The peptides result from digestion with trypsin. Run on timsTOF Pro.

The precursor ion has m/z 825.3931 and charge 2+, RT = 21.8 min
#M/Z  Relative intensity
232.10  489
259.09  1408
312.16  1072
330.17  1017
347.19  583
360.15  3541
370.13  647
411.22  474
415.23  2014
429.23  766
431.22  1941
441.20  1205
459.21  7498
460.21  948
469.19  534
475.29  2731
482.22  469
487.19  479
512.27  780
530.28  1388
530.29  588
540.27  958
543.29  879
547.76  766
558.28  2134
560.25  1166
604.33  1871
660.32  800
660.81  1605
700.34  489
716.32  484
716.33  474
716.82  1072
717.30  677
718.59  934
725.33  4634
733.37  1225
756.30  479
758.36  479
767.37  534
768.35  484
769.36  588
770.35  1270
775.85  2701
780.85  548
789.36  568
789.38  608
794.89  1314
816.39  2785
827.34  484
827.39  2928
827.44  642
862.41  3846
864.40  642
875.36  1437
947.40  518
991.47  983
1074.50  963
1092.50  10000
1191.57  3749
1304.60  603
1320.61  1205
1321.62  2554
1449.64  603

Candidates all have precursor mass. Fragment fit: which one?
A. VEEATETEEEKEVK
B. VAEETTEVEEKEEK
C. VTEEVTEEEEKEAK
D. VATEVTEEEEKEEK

C
b and y ions matched to peaks: 1 for A, 1 for B, 17 for C and 1 for D.

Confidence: confident
Fragment assignments: internal EE 259.09; b3-H2O 312.16; b3 330.17; y3 347.19; a4 431.22; b4-H2O 441.20; b4 459.21; y4 475.29; a5 530.28; b5-H2O 540.27; b5 558.28; y5 604.33; y11²⁺ 660.81; y6-NH3 716.33; b12²⁺ 716.82; y12²⁺ 725.33; y6 733.37; b7-H2O 770.35; y13²⁺ 775.85; parent-H2O²⁺ 816.39; y7 862.41; y8 991.47; y9-H2O 1074.50; y9 1092.50; y10 1191.57; y11 1320.61; y12 1449.64